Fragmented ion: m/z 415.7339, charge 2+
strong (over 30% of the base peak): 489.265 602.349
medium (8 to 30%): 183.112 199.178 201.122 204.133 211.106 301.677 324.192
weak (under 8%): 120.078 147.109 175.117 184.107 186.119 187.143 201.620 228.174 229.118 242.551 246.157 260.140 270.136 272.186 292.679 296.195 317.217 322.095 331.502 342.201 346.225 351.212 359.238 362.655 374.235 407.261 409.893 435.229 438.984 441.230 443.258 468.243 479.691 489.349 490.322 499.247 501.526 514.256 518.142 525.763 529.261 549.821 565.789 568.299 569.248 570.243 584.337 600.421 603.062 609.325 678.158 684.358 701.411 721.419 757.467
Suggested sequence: EVLN(+0.98)GLGK (99%)
Mods: deamidation on N4 | Molecular formula: C36H63N9O13 | Theoretical neutral mass: 829.4545 Da | Mass error: -1.5 ppm | Bond coverage: 7 of 7 | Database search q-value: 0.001 | Organism: Homo sapiens | Order taken from the database: none
Explained peaks:
201.122,a2
204.133,y2
211.106,b2-18
229.118,b2
301.677,y6^2
317.217,y3
324.192,b3-18
342.201,b3
351.212,y7^2
374.235,y4
489.265,y5
602.349,y6
609.325,b6-18
684.358,b7
701.411,y7

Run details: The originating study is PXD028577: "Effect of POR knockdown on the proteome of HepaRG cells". The sample under study is from Homo sapiens. The sample: strain: HepaRG; material: differentiated HepaRG cells; genotype: vector control. The peptides come from proteins digested with trypsin. Analysis was carried out on 6550 iFunnel Q-TOF LC/MS.